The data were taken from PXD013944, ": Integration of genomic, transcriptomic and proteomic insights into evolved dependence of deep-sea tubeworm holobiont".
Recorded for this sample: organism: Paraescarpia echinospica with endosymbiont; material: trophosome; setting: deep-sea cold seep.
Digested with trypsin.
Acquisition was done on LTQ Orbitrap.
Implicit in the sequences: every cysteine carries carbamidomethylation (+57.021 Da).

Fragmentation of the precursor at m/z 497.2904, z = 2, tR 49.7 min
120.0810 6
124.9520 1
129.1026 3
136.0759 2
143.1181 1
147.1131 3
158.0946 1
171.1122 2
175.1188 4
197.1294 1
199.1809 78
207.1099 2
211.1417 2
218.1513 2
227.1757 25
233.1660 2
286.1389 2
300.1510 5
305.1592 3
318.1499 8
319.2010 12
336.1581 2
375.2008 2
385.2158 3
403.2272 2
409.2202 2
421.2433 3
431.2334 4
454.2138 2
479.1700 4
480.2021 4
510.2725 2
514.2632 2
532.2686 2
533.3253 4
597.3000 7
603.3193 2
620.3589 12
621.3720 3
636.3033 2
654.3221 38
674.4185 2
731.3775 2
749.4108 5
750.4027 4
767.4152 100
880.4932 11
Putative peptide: LLLGSTSFR, probability 0.99
Modified residues: none; Formula: C45H76N12O13; Theoretical neutral mass: 992.5655 Da; Intensity explained: 73%; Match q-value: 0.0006; Neutral mass: 992.566 Da
Fragment matches: y7 = 767.4152; a2 = 199.1809; y6 = 654.3221; b2 = 227.1757; y8 = 880.4932; y5 = 597.3000; imm(F) = 120.0810; y1 = 175.1188; y2-NH3 = 305.1592; y4 = 510.2725; y6-H2O = 636.3033; int TSF = 336.1581; y3 = 409.2202; int LG = 171.1122; y7-H2O++ = 375.2008; y1-NH3 = 158.0946; int LG-CO = 143.1181